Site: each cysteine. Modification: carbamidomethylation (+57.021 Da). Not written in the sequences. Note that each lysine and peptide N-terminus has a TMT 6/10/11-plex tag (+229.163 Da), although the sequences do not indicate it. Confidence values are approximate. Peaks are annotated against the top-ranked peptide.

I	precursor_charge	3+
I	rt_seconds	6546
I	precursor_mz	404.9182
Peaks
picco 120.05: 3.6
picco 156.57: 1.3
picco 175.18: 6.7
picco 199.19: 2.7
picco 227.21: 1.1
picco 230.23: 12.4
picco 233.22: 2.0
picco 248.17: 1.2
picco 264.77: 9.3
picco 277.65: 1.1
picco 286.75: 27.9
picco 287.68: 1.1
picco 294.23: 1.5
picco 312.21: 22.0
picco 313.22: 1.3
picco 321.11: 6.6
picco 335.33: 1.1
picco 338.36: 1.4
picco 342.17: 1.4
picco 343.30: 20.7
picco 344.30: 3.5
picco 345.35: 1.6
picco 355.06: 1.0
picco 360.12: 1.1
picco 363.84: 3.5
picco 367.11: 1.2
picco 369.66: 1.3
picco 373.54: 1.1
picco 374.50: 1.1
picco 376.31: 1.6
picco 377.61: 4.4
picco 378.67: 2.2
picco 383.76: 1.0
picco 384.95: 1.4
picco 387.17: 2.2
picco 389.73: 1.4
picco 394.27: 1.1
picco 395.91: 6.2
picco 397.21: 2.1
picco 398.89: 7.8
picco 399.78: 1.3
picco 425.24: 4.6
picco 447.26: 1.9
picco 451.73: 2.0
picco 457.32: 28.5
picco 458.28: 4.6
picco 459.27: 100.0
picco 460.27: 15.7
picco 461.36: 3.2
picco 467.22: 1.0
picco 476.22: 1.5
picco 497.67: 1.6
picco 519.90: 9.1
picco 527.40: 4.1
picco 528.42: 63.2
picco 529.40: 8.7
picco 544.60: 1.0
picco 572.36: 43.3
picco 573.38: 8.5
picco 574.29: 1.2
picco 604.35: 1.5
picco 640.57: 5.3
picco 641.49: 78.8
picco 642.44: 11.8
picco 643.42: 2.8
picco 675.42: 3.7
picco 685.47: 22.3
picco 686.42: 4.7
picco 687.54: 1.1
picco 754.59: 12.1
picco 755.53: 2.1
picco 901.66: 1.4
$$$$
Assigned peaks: 175.18 [y1 +R]; 312.21 [y2 +H]; 459.27 [y3 +F]; 230.23 [y3^2+]; 572.36 [y4 +I]; 286.75 [y4^2+]; 685.47 [y5 +L]; 343.30 [y5^2+]; 344.30 [b1 +N]; 457.32 [b2 +L]; 528.42 [b3 +A]; 264.77 [b3^2+]; 641.49 [b4 +L]; 754.59 [b5 +I]; 519.90 [b7^2+ +FH]; 120.05 [immonium F]; 458.28 [b2 isotope]; 460.27 [y3 isotope]; 529.40 [b3 isotope]; 573.38 [y4 isotope]; 642.44 [b4 isotope]; 686.42 [y5 isotope]; 755.53 [b5 isotope]
Rank 1: NLALIFHR [very strong, 99%]
Modifications: only the fixed ones | Chemical formula: C54[13C]4H94N15[15N]O12 | Theoretical neutral mass: 1211.7342 Da | Explained intensity: 83% | Cleavages seen: 7 of 7 | Cleavage: one end was not made by the enzyme | Order not shown by the fragments: none

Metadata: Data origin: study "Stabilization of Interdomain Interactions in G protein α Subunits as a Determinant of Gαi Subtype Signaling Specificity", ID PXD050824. The sample originates from Homo sapiens. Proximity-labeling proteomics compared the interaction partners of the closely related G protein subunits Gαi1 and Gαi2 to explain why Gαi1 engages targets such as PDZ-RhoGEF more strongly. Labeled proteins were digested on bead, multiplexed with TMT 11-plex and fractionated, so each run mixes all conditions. The sample was digested using trypsin. These are CID spectra acquired on Orbitrap Fusion. The fragment scans are low resolution (about ±0.5 m/z).